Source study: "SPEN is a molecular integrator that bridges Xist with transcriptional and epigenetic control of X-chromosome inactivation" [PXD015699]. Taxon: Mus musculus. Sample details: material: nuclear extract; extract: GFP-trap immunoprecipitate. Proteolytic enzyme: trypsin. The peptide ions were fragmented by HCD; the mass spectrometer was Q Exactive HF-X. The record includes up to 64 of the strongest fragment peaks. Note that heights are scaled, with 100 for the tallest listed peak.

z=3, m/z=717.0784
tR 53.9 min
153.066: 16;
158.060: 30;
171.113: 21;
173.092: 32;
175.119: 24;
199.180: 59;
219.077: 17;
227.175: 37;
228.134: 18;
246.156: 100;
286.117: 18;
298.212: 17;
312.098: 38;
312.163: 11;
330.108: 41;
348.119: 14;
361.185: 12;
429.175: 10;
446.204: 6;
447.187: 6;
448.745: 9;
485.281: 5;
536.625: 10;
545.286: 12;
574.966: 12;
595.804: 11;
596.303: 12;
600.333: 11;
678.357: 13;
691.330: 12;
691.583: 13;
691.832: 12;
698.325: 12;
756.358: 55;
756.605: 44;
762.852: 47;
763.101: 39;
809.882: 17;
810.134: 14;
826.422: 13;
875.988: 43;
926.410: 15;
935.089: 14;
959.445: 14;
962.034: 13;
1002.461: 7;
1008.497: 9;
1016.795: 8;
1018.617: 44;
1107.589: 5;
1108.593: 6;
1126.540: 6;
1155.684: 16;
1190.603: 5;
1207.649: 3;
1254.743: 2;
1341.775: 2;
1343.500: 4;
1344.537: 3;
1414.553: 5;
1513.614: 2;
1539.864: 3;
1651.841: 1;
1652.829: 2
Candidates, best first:
1. LIATPNPTSVHPALGAHLIAR 0.99
Molecular formula: C97H161N29O26
Calculated monoisotopic mass: 2148.2168 Da
Error: -1.6 ppm
Explained intensity: 33%
Backbone bonds with an ion: 10 of 20
Protein's organism: Mus musculus
Observed mass: 2148.213 Da
Matched peaks: y2 = 246.156, a2 = 199.180, y10 = 1018.617, y17 2+ = 875.988, b2 = 227.175, y1 = 175.119, b3 = 298.212, y11 = 1155.684, y19 2+ = 962.034, int PNPTSV = 596.303, y15 = 1539.864, y13 = 1341.775, y12 = 1254.743